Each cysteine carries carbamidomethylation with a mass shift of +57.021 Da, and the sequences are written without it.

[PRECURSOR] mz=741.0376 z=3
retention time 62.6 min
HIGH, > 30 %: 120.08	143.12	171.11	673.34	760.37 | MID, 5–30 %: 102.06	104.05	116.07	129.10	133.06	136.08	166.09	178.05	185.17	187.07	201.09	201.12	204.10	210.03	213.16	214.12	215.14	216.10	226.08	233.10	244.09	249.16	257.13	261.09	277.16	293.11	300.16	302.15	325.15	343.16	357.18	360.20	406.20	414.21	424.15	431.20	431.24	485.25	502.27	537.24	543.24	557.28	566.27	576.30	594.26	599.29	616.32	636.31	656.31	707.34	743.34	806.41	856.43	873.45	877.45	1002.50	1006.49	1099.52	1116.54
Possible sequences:
- AVMEYLVAEVNELSGNAARAN, probability 99%
PTMs: none; Mass error: +2.9 ppm; Explained intensity: 87%; Cleavages seen: 19 of 20; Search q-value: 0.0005; Neutral mass: 2220.091 Da; Residues the ladder does not order: A1-V2
Annotated peaks: Imm-E (102.06) | Imm-M (104.05) | y1 (133.06) | Imm-Y (136.08) | a2 (143.12) | b2 (171.11) | LV-CO internal (185.17) | y2-NH3 (187.07) | AE internal (201.09) | LS internal (201.12) | y2 (204.10) | LV internal (213.16) | VN internal (214.12) | NE-CO internal (216.10) | NE-H2O internal (226.08) | ME-CO internal (233.10) | NE internal (244.09) | YL-CO internal (249.16) | ME internal (261.09) | YL internal (277.16) | EY internal (293.11) | VAE internal (300.16) | b3 (302.15) | EVN-H2O internal (325.15) | EVN internal (343.16) | NEL internal (357.18) | y3 (360.20) | EYL internal (406.20) | y4-NH3 (414.21) | MEY internal (424.15) | b4 (431.20) | y4 (431.24) | y5-NH3 (485.25) | y5 (502.27) | MEYL internal (537.24) | a5 (566.27) | b5 (594.26) | y6-NH3 (599.29) | y6 (616.32) | y7-NH3 (656.31) | y7 (673.34) | b6 (707.34) | y8-NH3 (743.34) | y8 (760.37) | b7 (806.41) | y9-NH3 (856.43) | y9 (873.45) | b8 (877.45) | y10 (1002.50) | b9 (1006.49) | y11-NH3 (1099.52) | y11 (1116.54)

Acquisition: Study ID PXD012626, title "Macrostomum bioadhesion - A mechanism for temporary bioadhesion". The biological material was derived from Macrostomum lignano. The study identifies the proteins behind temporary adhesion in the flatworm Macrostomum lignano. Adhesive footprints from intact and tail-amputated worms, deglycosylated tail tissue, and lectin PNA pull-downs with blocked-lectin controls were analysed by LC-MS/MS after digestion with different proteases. Recorded for this sample: strain: DV1; material: tail tissue; extract: deglycosylated. Protein cleavage by Lys-N. The instrument was Q Exactive, and the fragmentation method was HCD.